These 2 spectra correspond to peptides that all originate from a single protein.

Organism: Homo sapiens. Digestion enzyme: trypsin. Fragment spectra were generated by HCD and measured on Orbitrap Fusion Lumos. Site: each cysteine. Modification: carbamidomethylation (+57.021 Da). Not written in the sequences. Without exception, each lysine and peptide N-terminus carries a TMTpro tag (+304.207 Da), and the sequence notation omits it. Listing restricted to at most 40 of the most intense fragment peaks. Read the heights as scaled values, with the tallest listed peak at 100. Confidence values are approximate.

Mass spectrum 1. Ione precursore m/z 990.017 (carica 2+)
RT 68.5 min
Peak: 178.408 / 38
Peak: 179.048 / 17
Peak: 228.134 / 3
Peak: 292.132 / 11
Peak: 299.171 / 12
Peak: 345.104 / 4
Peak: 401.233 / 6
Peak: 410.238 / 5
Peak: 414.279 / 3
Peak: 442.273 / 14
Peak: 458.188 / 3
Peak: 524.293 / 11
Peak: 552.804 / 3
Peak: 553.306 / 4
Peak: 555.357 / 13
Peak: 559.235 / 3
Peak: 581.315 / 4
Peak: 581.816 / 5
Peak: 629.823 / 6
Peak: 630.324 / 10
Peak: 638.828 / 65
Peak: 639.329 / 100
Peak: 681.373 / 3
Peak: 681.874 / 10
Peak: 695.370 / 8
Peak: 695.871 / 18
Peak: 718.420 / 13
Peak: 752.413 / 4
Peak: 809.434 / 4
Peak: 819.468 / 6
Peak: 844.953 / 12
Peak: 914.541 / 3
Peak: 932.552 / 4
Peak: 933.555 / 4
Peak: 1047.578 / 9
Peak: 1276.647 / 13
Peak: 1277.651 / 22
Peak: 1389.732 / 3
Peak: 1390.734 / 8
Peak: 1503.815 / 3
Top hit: HLYTLDGGDIINALC
Probability correct: 0.99
Fragment annotation:
mz,ion
179.048,y_1
292.132,y_2
299.171,internal-INA
345.104,internal-DGGD
414.279,a_1
442.273,b_1
552.804,b_7(2+)
553.306,b_7(2+)+i
555.357,b_2
581.315,b_8(2+)
581.816,b_8(2+)+i
629.823,b_9-18(2+)
638.828,b_9(2+)
639.329,b_9(2+)+i
695.370,b_10(2+)
718.420,b_3
819.468,b_4
914.541,b_5-18
932.552,b_5
933.555,b_5+i
1047.578,b_6
1276.647,b_9
1389.732,b_10

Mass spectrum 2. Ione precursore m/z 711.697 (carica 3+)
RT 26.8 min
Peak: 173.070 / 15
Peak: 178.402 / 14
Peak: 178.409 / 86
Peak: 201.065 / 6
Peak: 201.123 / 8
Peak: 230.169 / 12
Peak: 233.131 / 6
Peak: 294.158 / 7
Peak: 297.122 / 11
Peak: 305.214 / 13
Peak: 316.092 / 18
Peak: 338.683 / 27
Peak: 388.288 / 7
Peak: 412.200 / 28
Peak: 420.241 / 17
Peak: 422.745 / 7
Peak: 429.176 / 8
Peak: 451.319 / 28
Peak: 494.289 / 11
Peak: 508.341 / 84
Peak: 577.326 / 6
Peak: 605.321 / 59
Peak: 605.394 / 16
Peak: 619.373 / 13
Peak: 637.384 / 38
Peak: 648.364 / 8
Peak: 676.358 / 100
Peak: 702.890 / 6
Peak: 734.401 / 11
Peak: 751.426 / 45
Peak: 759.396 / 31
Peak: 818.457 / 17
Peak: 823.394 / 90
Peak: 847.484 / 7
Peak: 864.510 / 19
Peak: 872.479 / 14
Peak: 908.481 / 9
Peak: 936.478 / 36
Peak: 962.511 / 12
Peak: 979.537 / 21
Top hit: DGQAM(+15.99)LW(+31.99)DLNEGK
Probability correct: 0.90
Fragment annotation:
mz,ion
305.214,cleaved tag
420.241,b_1
451.319,y_1
508.341,y_2
577.326,a_3
605.321,b_3
619.373,y_3-18
637.384,y_3
648.364,a_4
676.358,b_4
734.401,y_4-17
751.426,y_4
759.396,b_5-64
823.394,b_5
847.484,y_5-17
864.510,y_5
872.479,b_6-64
908.481,a_6
936.478,b_6
962.511,y_6-17
979.537,y_6

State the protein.
Small ribosomal subunit protein RACK1 (RACK1, P63244).

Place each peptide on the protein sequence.
DGQAMLWDLNEGK (213-225), HLYTLDGGDIINALC (226-240).

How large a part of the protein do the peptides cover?
The coverage comes to 28 of 317 residues, or 9%.